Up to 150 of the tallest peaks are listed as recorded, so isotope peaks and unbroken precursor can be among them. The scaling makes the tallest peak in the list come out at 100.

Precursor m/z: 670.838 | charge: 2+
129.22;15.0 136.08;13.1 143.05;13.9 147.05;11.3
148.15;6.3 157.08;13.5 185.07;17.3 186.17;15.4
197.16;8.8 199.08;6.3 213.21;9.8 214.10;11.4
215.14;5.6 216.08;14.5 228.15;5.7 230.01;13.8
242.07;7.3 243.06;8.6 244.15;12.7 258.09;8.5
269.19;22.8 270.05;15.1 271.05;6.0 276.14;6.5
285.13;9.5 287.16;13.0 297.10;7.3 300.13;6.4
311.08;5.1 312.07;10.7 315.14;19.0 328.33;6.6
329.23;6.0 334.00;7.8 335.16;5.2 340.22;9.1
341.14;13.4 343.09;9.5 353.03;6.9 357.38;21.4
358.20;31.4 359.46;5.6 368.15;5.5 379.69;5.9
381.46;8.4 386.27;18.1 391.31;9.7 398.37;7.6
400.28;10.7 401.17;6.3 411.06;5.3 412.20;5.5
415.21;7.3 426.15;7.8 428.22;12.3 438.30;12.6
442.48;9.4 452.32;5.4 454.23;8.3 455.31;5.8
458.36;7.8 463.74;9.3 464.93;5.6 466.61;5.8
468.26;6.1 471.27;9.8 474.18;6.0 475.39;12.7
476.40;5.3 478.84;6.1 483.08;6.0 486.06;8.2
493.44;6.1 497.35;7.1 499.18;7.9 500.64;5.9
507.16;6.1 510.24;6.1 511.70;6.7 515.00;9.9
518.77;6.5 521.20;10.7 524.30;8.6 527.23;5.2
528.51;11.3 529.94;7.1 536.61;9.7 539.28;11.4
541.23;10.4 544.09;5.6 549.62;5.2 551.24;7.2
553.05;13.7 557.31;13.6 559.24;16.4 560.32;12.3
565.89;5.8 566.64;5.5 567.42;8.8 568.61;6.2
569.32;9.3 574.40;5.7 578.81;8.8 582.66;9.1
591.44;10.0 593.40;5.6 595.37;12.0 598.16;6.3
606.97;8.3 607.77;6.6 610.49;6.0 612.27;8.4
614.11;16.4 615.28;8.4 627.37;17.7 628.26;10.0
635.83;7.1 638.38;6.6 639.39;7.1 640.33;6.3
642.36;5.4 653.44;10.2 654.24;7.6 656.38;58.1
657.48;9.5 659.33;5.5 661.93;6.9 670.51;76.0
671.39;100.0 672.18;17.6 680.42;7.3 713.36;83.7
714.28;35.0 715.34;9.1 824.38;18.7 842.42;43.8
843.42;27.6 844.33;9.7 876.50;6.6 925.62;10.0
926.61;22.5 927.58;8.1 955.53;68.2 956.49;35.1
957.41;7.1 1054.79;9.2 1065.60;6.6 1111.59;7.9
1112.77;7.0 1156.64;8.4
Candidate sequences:
1) AASGVLEGPPADEK (confidence 99%)
Modified residues: none
Elemental formula: C57H93N15O22
Theoretical neutral mass: 1339.6620 Da
Intensity explained: 32%
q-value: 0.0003
From protein: Glucanase (Ccel_1249, B8I0N0)
Protein's organism: Ruminiclostridium cellulolyticum
Observed mass: 1339.661 Da
Order not shown by the fragments: P10-A11
What each peak is: 147.05 y1, 276.14 y2, 391.31 y3, 559.24 y5, 656.38 y6, 713.36 y7, 357.38 y7^2, 842.42 y8, 955.53 y9, 1111.59 y11, 143.05 b2, 287.16 b4, 386.27 b5, 1065.60 b12, 638.38 y6-18, 824.38 y8-18, 269.19 b4-18, 368.15 b5-18, 358.20 a5, 661.93 precursor-18^2, 657.48 y6 M+1, 714.28 y7 M+1, 843.42 y8 M+1, 956.49 y9 M+1, 1112.77 y11 M+1

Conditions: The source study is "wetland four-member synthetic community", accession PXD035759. The sample: organism: Ruminiclostridium cellulolyticum + Desulfovibrio vulgaris + Methanospirillum hungatei + Methanosaeta concilii; strain: H10 + Hildenborough + JF-1 + GP6; material: cells (quad-culture cell pellet); medium: modified VM medium with 10 g/L cellulose. Proteolysis: trypsin. Instrument and fragmentation method: LTQ Orbitrap Elite, HCD. Fragment m/z values are accurate only to about 0.5.